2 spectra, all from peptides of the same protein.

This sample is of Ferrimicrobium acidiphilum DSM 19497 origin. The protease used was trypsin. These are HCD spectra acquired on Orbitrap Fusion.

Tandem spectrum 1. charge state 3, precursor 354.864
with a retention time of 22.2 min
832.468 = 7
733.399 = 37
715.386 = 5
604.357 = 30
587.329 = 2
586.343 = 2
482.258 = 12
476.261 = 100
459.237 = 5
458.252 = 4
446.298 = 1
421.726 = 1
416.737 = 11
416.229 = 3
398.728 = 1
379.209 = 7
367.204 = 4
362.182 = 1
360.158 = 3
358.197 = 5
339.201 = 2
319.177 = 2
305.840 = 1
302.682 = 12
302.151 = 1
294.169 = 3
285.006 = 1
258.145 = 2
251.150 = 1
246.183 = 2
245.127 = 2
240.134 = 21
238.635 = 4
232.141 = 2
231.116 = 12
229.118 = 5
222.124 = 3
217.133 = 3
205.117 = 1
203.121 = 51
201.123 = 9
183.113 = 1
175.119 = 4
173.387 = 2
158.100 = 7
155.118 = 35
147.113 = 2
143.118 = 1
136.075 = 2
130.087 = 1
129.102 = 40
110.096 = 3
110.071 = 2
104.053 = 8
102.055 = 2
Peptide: VMVEKPFGR
Confidence: high
Peaks accounted for: 102.055 immonium E, 104.053 immonium M, 175.119 y1, 201.123 internal VE-CO, 203.121 a2, 217.133 internal PF-CO, 229.118 internal VE, 231.116 b2, 232.141 y2, 238.635 y4++, 240.134 internal EK-H2O, 245.127 internal PF, 258.145 internal EK, 302.151 internal PFG, 302.682 y5++, 358.197 y6-H2O++, 360.158 internal MVE, 362.182 y3-NH3, 367.204 y6++, 379.209 y3, 416.229 b7++, 416.737 y7++, 458.252 y4-H2O, 459.237 y4-NH3, 476.261 y4, 482.258 y8++, 604.357 y5, 715.386 y6-H2O, 733.399 y6, 832.468 y7

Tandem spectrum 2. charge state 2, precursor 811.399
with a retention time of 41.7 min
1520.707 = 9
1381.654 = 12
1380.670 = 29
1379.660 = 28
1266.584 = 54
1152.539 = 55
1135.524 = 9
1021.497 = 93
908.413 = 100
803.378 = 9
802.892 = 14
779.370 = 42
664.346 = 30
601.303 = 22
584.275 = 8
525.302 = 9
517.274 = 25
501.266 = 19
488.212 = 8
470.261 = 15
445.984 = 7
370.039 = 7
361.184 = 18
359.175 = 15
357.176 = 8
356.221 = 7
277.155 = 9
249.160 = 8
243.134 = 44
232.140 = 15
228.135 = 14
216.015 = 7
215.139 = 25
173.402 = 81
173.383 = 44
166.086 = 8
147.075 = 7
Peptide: IELNMLEDFGVEGR
Confidence: high
Peaks accounted for: 215.139 a2, 228.135 internal LN, 232.140 y2, 243.134 b2, 356.221 b3, 357.176 internal ELN, 359.175 internal LNM, 361.184 y3, 470.261 b4, 517.274 y5, 584.275 b5-NH3, 601.303 b5, 664.346 y6, 779.370 y7, 802.892 p-NH3++, 908.413 y8, 1021.497 y9, 1152.539 y10, 1266.584 y11, 1379.660 y12, 1380.670 y12 M+1

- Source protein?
  Glucose-6-phosphate 1-dehydrogenase (zwf1, A0A0D8FXE6).

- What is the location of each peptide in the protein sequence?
  VMVEKPFGR (132-140), IELNMLEDFGVEGR (198-211).

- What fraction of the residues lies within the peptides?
  5% of the protein: 23 of 455 residues.